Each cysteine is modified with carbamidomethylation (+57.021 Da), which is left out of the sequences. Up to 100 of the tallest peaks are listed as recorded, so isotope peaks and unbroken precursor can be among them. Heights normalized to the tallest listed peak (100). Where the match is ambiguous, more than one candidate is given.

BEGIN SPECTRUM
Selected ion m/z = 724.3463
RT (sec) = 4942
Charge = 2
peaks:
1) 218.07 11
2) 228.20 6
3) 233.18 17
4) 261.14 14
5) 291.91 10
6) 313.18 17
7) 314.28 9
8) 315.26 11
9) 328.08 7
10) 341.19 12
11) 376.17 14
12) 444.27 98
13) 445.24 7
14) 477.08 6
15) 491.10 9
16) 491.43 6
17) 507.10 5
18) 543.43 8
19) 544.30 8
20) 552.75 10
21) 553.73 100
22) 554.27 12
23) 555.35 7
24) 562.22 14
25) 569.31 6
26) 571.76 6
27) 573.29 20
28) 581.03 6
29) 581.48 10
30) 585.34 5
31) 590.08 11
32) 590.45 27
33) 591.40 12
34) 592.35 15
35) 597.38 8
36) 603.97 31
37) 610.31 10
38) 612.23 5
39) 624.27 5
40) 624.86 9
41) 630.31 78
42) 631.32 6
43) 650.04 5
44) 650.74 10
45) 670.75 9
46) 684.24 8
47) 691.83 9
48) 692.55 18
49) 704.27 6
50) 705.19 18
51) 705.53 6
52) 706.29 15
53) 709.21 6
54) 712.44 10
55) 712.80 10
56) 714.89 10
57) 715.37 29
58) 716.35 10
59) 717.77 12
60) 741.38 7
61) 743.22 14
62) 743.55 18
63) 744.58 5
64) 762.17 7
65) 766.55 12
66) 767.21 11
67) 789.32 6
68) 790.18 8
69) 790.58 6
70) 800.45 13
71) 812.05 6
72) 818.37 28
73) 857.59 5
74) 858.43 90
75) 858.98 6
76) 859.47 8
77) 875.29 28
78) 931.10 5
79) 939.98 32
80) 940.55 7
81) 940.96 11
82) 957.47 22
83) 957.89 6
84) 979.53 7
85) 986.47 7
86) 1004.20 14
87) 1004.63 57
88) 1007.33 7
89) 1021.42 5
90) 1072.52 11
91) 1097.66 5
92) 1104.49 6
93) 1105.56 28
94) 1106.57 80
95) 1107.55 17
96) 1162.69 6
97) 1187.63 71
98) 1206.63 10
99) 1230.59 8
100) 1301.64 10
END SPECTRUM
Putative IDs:
- FLDDVDLGEPEAK | 99%
Modified residues: none
Theoretical neutral mass: 1446.6878 Da
Error: -6.8 ppm
Share of listed intensity explained: 43%
Cleavages seen: 10 of 12
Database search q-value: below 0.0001
Labelled peaks: 218.07 = y(2)+, 233.18 = a(2)+, 261.14 = b(2)+, 376.17 = b(3)+, 444.27 = y(4)+, 445.24 = y(4)+ iso1, 491.10 = b(4)+, 562.22 = a(5)+, 573.29 = y(5)+, 612.23 = y(6)-H2O+, 630.31 = y(6)+, 631.32 = y(6)+ iso1, 705.19 = b(6)+, 715.37 = parent-H2O++, 800.45 = b(7)-H2O+, 818.37 = b(7)+, 858.43 = y(8)+, 875.29 = b(8)+, 940.55 = y(9)-NH3+, 957.47 = y(9)+, 986.47 = b(9)-H2O+, 1004.63 = b(9)+, 1072.52 = y(10)+, 1187.63 = y(11)+, 1230.59 = b(11)+, 1301.64 = b(12)+

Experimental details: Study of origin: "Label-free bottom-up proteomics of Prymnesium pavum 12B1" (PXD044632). The biological material was derived from Prymnesium parvum. Sample conditions: strain: 12B1; material: lyophilized cell pellet; extract: tryptic peptides (urea/SDS lysate). Proteins were digested with trypsin. The instrument in this experiment was Orbitrap Fusion; ions were fragmented by CID. Fragment m/z values are accurate only to about 0.5.